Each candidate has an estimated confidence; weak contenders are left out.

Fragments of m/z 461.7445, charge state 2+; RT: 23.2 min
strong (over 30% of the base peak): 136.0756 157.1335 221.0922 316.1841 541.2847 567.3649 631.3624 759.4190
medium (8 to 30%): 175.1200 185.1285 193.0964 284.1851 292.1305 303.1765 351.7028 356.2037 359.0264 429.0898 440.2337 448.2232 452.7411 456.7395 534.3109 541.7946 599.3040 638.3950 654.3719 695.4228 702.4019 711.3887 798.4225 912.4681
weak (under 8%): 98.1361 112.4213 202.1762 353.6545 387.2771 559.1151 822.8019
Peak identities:
- Y immonium, 136.0756
- y(1), 175.1200
- a(2), 193.0964
- b(2), 221.0922
- y(5)-CH4SO 2+, 284.1851
- b(3), 292.1305
- y(5) 2+, 316.1841
- y(6) 2+, 351.7028
- y(3), 387.2771
- precursor-H2O 2+, 452.7411
- y(4), 534.3109
- y(5)-CH4SO, 567.3649
- y(5), 631.3624
- y(7)-CH4SO, 695.4228
- y(6), 702.4019
- y(7), 759.4190
Sequences that fit:
1) YGAPM[Oxidation]VIR	0.99
Modifications: oxidation on M5; Mass error: +0.2 ppm; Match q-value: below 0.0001; Protein's organism: Ferrimicrobium acidiphilum; Stretches of unproven order: V6-I7

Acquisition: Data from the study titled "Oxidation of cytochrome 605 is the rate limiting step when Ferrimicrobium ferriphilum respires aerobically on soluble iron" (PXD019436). Sample organism: Ferrimicrobium acidiphilum DSM 19497. Experimental condition: strain: DSM 19497; material: cells. Proteolytic enzyme: trypsin. Mass spectrometer: Orbitrap Fusion. Fragmentation method: HCD.